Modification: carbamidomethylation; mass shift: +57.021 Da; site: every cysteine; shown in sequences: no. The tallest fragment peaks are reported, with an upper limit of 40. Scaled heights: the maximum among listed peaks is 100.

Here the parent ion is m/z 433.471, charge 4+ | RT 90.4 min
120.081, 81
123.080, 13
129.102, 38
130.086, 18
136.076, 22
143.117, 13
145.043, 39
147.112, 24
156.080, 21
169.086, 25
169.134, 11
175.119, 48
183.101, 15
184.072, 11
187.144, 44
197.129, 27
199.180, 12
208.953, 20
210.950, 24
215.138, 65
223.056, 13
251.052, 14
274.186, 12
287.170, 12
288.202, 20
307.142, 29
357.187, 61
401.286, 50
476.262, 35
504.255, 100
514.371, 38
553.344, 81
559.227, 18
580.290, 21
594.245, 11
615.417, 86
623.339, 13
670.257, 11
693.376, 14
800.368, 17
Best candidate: RAEFLGSGLLQHDCK, fairly confident
PTMs: only the fixed ones | Chemical formula: C74H119N23O23S | Backbone bonds with an ion: 6 of 14 | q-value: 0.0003 | Source protein: Long-chain-fatty-acid--CoA ligase 6 (Acsl6, Q91WC3) | Residues: 129-143 | Protein's organism: Mus musculus | Order not shown by the fragments: R1-E3, L5-L9, L10-Q11, H12-D13
Annotation: immonium F (120.081), y1-H2O (129.102), y1-NH3 (130.086), y1 (147.112), y2 (307.142), b3 (357.187), a4 (476.262), b4 (504.255), y4 (559.227), y5-NH3 (670.257), y6 (800.368)

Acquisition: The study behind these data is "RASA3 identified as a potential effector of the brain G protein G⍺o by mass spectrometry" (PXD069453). Taxon: Mus musculus. Sample details: material: whole brain lysate immunoprecipitate; treatment: anti-Gαo IP, GDP; dose: 100 µM nucleotide; extract: gel plug in-gel tryptic digest. The protein sample was treated with trypsin for digestion. The peptides were measured on Q Exactive Plus.